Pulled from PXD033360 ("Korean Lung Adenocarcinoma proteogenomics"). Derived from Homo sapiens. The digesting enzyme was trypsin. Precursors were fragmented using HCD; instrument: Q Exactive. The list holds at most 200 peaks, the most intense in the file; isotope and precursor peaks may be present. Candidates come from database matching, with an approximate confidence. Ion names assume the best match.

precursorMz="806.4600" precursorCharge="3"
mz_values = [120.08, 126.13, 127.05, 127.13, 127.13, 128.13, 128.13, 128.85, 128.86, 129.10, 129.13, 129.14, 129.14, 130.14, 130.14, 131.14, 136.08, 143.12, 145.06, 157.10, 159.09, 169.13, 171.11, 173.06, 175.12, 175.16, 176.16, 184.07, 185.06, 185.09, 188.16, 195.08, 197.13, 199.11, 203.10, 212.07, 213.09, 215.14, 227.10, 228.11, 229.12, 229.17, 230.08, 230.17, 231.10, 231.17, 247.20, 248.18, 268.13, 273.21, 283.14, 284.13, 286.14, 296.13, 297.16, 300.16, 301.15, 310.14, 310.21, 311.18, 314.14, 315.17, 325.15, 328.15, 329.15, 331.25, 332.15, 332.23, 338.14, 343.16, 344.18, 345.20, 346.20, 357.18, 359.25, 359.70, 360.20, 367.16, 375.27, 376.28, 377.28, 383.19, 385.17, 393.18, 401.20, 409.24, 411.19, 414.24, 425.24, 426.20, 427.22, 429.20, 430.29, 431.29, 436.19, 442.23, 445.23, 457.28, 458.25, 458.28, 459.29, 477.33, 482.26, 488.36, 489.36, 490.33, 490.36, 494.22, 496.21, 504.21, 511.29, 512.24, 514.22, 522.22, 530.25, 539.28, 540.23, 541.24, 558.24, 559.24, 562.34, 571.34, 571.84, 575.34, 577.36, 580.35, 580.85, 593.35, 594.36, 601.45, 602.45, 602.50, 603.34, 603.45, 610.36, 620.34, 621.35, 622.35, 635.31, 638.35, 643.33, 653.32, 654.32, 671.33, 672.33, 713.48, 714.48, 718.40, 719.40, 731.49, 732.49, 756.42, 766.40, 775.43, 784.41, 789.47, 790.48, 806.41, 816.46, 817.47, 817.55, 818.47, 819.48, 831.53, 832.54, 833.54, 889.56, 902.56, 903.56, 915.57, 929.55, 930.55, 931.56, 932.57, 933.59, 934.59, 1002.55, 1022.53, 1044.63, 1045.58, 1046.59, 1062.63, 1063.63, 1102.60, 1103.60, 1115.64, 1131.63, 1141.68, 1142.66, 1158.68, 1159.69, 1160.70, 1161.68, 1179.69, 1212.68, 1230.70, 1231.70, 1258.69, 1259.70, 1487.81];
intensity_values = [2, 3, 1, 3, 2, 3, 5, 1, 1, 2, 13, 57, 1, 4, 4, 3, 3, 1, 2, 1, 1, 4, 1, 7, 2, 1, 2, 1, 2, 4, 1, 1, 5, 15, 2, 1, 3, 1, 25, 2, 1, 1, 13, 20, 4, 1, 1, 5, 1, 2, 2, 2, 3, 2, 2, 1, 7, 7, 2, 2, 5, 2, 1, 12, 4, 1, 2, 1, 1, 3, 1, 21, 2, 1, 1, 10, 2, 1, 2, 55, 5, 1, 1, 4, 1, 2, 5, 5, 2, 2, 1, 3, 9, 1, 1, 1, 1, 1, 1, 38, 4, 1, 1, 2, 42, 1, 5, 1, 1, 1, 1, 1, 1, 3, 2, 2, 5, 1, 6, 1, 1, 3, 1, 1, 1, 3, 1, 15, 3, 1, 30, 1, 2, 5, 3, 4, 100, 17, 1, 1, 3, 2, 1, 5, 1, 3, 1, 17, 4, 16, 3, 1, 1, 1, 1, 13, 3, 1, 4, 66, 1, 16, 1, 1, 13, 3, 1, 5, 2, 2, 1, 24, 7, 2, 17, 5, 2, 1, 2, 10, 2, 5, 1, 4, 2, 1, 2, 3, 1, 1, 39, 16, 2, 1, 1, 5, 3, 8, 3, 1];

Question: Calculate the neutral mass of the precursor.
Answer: 2416.358 Da. Working: subtract the proton mass 1.00728 from the m/z, then multiply by 3.

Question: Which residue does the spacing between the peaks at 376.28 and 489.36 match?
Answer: Peak-to-peak difference 113.08; matches leucine or isoleucine (L/I), residue mass 113.08.

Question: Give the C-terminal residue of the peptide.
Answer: K, that is, lysine.

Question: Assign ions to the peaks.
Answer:
y1 +K(+229.16): 376.28
y2 +L: 489.36
y3 +L: 602.45
y4 +E: 731.49
y5 +T: 832.54
y6 +T: 933.59
y7 +E: 1062.63
y8 +P: 1159.69
y8^2: 580.35
y12: 1487.81
b1 +(+229.16)-D: 345.20
b2 +L: 458.28
b3 +Y: 621.35
b4 +P: 718.40
b5 +V: 817.47
b6 +I: 930.55
b7 +N(+0.98): 1045.58
b8 +G: 1102.60
b10 +GV: 1258.69
y1-17: 359.25
y4-18: 713.48
y6-18: 915.57
y8-18: 1141.68
y8-17: 1142.66
y8-18^2: 571.34
b3-18: 603.34
a2: 430.29
a3: 593.35
a5: 789.47
a6: 902.56
a10: 1230.70
int. GV-28: 129.10
int. N(+0.98)G-28: 145.06
int. GV: 157.10
int. PV-28: 169.13
int. N(+0.98)G: 173.06
int. TT-18: 185.09
int. PV: 197.13
int. PE-28: 199.11
int. TT: 203.10
int. ET-18: 213.09
int. PE: 227.10
int. IN(+0.98): 229.12
int. N(+0.98)GG: 230.08
int. ET: 231.10
int. IN(+0.98)G: 286.14
int. PET-18: 310.14
int. PVI: 310.21
int. ETT-18: 314.14
int. PET: 328.15
int. N(+0.98)GGV: 329.15
int. ETT: 332.15
int. IN(+0.98)GG: 343.16
int. TEL: 344.18
int. GVPE: 383.19
int. PVIN(+0.98): 425.24
int. VPET: 427.22
int. PETT: 429.20
int. TTEL: 445.23
int. PVIN(+0.98)G: 482.26
int. PVIN(+0.98)GG: 539.28
int. PETTE: 558.24
int. PETTEL: 671.33
immonium Y: 136.08
intact tag: 230.17
tag reporter: 126.13
tag reporter: 127.13
tag reporter: 127.13
tag reporter: 128.13
tag reporter: 128.13
tag reporter: 129.13
tag reporter: 129.14
tag reporter: 129.14
tag reporter: 130.14
tag reporter: 130.14
tag reporter: 131.14
int. PE 13C: 228.11
intact tag 13C: 231.17
b1 13C: 346.20
y1 13C: 377.28
a2 13C: 431.29
b2 13C: 459.29
y2 13C: 490.36
int. PETTE 13C: 559.24
y8-18^2 13C: 571.84
y8^2 13C: 580.85
a3 13C: 594.36
y3 13C: 603.45
b3 13C: 622.35
int. PETTEL 13C: 672.33
y4-18 13C: 714.48
b4 13C: 719.40
y4 13C: 732.49
a5 13C: 790.48
b5 13C: 818.47
b5 13C2: 819.48
y5 13C: 833.54
a6 13C: 903.56
b6 13C: 931.56
y6 13C: 934.59
b7 13C: 1046.59
y7 13C: 1063.63
b8 13C: 1103.60
y8 13C: 1160.70
a10 13C: 1231.70
b10 13C: 1259.70

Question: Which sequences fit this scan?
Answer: (+229.16)-DLYPVIN(+0.98)GGVPETTELLK(+229.16), probability 99%

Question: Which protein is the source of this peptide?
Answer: Aldehyde dehydrogenase, dimeric NADP-preferring (ALDH3A1, P30838), residues 161 to 178.

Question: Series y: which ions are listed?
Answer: y1, y2, y3, y4, y5, y6, y7, y8 and y12.

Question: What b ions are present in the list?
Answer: b1, b2, b3, b4, b5, b6, b7, b8 and b10.